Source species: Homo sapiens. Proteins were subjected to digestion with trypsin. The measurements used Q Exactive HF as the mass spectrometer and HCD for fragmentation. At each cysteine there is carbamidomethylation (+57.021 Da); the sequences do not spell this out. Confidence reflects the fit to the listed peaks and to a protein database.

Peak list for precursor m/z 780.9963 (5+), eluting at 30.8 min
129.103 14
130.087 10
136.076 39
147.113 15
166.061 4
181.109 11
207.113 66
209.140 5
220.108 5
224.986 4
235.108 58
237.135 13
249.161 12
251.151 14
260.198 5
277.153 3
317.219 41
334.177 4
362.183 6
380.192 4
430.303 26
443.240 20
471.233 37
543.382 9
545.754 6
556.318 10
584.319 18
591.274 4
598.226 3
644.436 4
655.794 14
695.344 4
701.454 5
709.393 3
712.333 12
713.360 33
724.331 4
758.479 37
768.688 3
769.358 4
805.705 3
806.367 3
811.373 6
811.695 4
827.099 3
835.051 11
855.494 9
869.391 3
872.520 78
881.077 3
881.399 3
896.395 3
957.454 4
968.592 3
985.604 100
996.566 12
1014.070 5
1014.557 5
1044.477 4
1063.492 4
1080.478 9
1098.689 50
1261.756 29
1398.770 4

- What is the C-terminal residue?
  K = lysine.

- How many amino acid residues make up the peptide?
  Peptide length = 35 residues.

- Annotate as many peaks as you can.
  y10 985.604 | y9 872.520 | a2 207.113 | b2 235.108 | y11 1098.689 | y3 317.219 | imm Y 136.076 | y8 758.479 | b4 471.233 | b6 713.360 | y12 1261.756 | y4 430.303 | a4 443.240 | b5 584.319 | y1 147.113 | b11²⁺ 655.794 | int(HL) 251.151 | y1-H2O 129.103 | int(VH) 237.135 | int(YI-CO) 249.161 | b12²⁺ 712.333 | b22³⁺ 835.051 | y1-NH3 130.087 | y9-NH3 855.494 | y5 543.382 | int(HLE-H2O) 362.183 | b21³⁺ 811.373 | y2 260.198 | y7 701.454 | int(VH-CO) 209.140 | y19²⁺ 1014.070 | int(HLE) 380.192 | b3 334.177 | b10²⁺ 591.274 | y6 644.436 | b8 957.454 | b6-H2O 695.344 | b9 1044.477 | b20³⁺ 768.688 | int(YI) 277.153 | y10-NH3 968.592 | int(PM[+15.9949]SHE) 598.226 | b15²⁺ 869.391

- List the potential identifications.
  SFVHLEPM[+15.9949]SHELPCGHTQTVQAHYILNGGTLLGLK [99%]